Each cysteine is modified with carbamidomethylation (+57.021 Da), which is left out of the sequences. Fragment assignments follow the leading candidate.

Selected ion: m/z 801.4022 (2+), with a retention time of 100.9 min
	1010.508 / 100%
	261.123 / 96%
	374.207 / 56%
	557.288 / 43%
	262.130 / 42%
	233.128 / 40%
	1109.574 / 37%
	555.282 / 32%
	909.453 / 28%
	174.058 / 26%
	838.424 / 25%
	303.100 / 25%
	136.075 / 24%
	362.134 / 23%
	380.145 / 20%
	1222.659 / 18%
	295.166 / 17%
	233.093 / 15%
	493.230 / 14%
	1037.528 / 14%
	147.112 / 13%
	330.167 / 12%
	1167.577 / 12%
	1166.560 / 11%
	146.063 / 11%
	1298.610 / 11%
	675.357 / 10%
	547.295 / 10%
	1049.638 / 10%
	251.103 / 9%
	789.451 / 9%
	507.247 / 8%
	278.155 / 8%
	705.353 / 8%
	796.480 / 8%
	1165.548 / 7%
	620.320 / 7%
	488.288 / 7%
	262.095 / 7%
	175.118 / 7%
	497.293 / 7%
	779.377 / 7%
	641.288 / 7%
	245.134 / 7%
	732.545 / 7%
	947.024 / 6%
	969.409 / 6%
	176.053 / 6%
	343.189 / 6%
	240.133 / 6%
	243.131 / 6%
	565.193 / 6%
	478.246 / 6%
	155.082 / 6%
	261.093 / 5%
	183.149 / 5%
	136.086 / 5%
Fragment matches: 136.075: Y immonium, 175.118: y1, 233.093: b2-H2O, 251.103: b2, 330.167: SEL internal, 362.134: b3-H2O, 380.145: b3, 493.230: b4, 547.295: y4, 555.282: y9 2+, 675.357: y5, 838.424: y6, 909.453: y7, 1010.508: y8, 1109.574: y9, 1222.659: y10
Candidates, best first:
1. YSELVTAYQMLQR 0.99
Formula: C71H112N18O22S
Mass error: -1.3 ppm
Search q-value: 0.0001
Precursor neutral mass: 1600.790 Da

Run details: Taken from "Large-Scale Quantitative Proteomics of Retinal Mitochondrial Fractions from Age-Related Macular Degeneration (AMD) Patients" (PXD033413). Derived from Homo sapiens. Sample conditions: material: retinal pigment epithelium, organelle-enriched fraction; clinical group: no AMD (Minnesota Grading System stage 1). The digest was prepared with trypsin. Spectra were acquired on Orbitrap Fusion Lumos.